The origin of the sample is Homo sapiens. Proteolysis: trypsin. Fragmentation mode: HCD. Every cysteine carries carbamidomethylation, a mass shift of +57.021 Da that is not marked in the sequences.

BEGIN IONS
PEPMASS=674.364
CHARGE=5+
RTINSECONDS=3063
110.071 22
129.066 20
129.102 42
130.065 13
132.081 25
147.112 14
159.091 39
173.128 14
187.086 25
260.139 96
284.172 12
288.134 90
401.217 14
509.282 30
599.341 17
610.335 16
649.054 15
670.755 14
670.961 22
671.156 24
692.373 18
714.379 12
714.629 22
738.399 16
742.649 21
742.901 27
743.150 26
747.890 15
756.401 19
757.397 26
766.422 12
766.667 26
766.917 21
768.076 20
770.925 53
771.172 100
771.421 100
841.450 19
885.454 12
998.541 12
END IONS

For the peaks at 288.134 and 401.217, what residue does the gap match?
Between the peaks lies a gap of 113.083, matching leucine or isoleucine (L/I), for which the residue mass is 113.084.

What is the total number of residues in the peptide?
Residues: 28.

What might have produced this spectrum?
{"TWLLKTHWTLDKYGIQADAKLQFTPQHK": 0.99}

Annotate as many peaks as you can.
a2 at 260.14, b2 at 288.13, y1-H2O at 129.10, Imm-W at 159.09, y4 at 509.28, y6 at 757.40, parent-NH3^5 isotope at 671.16, Imm-H at 110.07, parent-NH3^5 at 670.96, y20+++ at 768.08, y13++ at 756.40, y15++ at 841.45, y12++ at 692.37, y10++ at 599.34, y5 at 610.34, y13-NH3++ at 747.89, y1 at 147.11, b3 at 401.22, parent-H2O^5 at 670.76, y7 at 885.45, y2 at 284.17, y8 at 998.54

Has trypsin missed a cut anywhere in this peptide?
Missed after K5, K12 and K20; count 3.

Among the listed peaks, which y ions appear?
y1, y2, y4, y5, y6, y7, y8, y10, y12, y13, y15 and y20.